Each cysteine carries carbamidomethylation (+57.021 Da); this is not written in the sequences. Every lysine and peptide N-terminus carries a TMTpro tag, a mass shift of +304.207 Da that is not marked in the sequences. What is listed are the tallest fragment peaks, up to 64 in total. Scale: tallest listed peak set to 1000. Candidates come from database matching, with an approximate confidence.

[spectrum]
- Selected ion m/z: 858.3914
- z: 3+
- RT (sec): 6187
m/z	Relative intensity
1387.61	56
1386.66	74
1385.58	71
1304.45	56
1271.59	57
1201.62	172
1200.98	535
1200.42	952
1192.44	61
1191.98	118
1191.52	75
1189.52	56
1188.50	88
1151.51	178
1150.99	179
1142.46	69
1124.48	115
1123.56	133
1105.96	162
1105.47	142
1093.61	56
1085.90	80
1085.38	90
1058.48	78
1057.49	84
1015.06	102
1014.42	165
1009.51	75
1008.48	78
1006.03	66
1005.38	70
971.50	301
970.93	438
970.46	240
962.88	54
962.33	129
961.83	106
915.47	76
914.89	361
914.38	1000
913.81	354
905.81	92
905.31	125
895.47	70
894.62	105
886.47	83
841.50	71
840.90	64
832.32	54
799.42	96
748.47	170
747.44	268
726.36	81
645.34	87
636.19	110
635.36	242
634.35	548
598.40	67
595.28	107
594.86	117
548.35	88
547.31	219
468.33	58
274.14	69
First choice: YSDESGNMDFDNFISCLVR
Match confidence: 99%
Intensity explained: 43%; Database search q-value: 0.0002; Protein match: Calpain small subunit 1 (CAPNS1, P04632); Location: 217-235; Observed mass: 2572.152 Da
Identified fragments:
547.31: y4
634.35: y5
747.44: y6
894.62: y7
1008.48: y8
1123.56: y9
1385.58: y11
468.33: b1
799.42: b4
886.47: b5
1057.49: b7
1188.50: b8
594.86: b8 2+
913.81: b13 2+
970.46: b14 2+
1014.42: b15 2+
1150.99: b17 2+
1200.42: b18 2+
548.35: y4 isotope
635.36: y5 isotope
895.47: y7 isotope
1124.48: y9 isotope
1189.52: b8 isotope
1386.66: y11 isotope

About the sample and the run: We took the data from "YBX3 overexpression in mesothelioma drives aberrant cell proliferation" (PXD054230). Taxonomy: Homo sapiens. The study examines changes in RNA-binding proteins in malignant pleural mesothelioma using orthogonal organic phase separation (OOPS). Interfaces (RNA-bound proteins) and inputs (total proteome) of three patient-derived mesothelioma cell lines and healthy primary control cells grown under standard conditions were TMT-multiplexed and analysed, with each deposited result covering all cell lines. Conditions of this sample: material: cultured cells; mixed conditions: mesothelioma patient-derived cell lines 7T, 8T, 13T and healthy primary control cells. Proteolytic enzyme: trypsin. Fragmentation: CID; instrument: Orbitrap Fusion Lumos. Low-resolution MS/MS; allow 0.5 m/z on fragment masses.